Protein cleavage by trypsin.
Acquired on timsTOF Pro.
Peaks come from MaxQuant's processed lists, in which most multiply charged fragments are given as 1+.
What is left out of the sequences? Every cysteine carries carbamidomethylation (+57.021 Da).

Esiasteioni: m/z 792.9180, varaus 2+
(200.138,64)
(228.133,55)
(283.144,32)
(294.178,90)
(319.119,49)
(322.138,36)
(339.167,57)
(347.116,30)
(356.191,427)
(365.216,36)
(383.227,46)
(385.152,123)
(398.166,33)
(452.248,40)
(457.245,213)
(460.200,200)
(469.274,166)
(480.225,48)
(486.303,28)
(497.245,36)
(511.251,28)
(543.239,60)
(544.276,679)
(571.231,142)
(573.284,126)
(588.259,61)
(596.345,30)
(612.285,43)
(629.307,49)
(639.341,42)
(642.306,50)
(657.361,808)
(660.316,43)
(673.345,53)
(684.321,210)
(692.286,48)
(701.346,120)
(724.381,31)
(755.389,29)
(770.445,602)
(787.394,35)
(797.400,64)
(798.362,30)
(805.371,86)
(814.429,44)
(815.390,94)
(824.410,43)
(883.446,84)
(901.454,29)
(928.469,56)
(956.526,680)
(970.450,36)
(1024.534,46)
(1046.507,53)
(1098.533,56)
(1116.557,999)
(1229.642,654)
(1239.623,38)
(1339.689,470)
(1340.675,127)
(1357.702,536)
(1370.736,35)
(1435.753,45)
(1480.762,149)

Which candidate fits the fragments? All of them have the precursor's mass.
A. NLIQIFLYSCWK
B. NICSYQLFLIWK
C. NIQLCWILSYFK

Option C, NIQLCWILSYFK. Series b and y, matched ions: 4 for A, 2 for B and 15 for C.

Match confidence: 0.99
Fragment assignments: 200.138 [a2], 228.133 [b2], 294.178 [y2], 319.119 [CW-CO internal], 339.167 [b3-NH3], 347.116 [CW internal], 356.191 [b3], 452.248 [b4-NH3], 457.245 [y3], 460.200 [LCW internal], 469.274 [b4], 544.276 [y4], 573.284 [LCWI internal], 588.259 [QLCW internal], 612.285 [b5-NH3], 629.307 [b5], 639.341 [y5-H2O], 657.361 [y5], 770.445 [y6], 787.394 [a6], 798.362 [b6-NH3], 815.390 [b6], 928.469 [b7], 956.526 [y7], 1024.534 [b8-NH3], 1098.533 [y8-H2O], 1116.557 [y8], 1229.642 [y9], 1339.689 [y10-H2O], 1340.675 [y10-NH3], 1357.702 [y10]